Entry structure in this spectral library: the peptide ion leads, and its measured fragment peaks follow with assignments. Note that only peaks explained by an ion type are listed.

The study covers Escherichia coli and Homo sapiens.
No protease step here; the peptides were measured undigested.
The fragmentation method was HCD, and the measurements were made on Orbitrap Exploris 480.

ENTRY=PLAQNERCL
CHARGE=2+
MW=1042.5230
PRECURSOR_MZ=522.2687
# m/z (Th)	RA [%]	label
183.149	62	a2
211.144	23	b2
216.098	4	int(NE-28)
244.094	3	int(NE)
282.183	7	b3
391.217	3	y3
513.262	3	precursor-18^2+
513.758	4	precursor-17^2+
520.256	4	y4
634.293	13	y5
762.356	21	y6
816.367	4	y7-17
833.394	100	y7
946.478	42	y8
Assignment confidence: 99%

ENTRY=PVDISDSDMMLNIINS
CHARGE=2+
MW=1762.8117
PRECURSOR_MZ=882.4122
# m/z (Th)	RA [%]	label
169.134	43	a2
197.129	33	b2
202.083	38	y2-18
203.066	53	y2-17
220.093	57	y2
312.156	42	b3
315.167	19	y3-18
328.188	33	int(VDI)
333.178	18	y3
359.176	18	int(MLN)
425.240	24	b4
627.296	20	b6
829.352	61	b8
942.374	17	b9-18
960.390	81	b9
1073.432	20	b10-18
1091.436	100	b10
1318.579	56	b12
1431.666	27	b13
Assignment confidence: 99%

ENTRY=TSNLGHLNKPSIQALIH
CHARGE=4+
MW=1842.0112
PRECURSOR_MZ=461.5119
# m/z (Th)	RA [%]	label
110.071	43	immonium H
156.077	100	y1
161.092	32	a2
189.087	17	b2
269.161	17	y2
308.171	7	int(LGH)
382.247	6	y3
439.758	12	y8^2+
453.285	9	y4
457.602	7	y12^3+
514.304	9	y14^3+
552.315	11	y15^3+
560.822	7	y10^2+
564.315	14	y5-17
581.331	22	y5
617.365	6	y11^2+
694.422	7	y6
714.410	10	y13^2+
714.909	12	y13^2+ M+1
781.451	8	y7
878.511	19	y8
Assignment confidence: 99%

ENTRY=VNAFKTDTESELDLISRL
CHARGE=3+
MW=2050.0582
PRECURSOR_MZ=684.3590
# m/z (Th)	RA [%]	label
120.081	85	immonium F
132.102	12	y1
186.123	13	a2
197.092	10	b2-17
214.119	37	b2
285.157	17	b3
375.236	40	y3
488.320	58	y4
601.406	50	y5
716.432	100	y6
776.406	9	b7
810.427	11	y14^2+
829.519	42	y7
877.448	13	b8
958.554	13	y8
1006.488	13	b9
1045.588	19	y9
1075.510	9	b10-18
1222.563	13	b11
Assignment confidence: 99%

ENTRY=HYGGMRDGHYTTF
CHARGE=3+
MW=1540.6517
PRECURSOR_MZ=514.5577
# m/z (Th)	RA [%]	label
110.071	100	immonium H
120.081	46	immonium F
136.076	88	immonium Y
166.086	41	y1
185.092	8	int(TT-18)
203.102	7	int(TT)
249.124	7	y2-18
267.134	27	y2
273.135	27	a2
301.129	31	b2
437.685	10	b8^2+
506.214	86	b9^2+
587.744	15	b10^2+
629.259	12	b11-18^2+
638.262	6	b11^2+
874.364	22	b8
1011.424	9	b9
Assignment confidence: 99%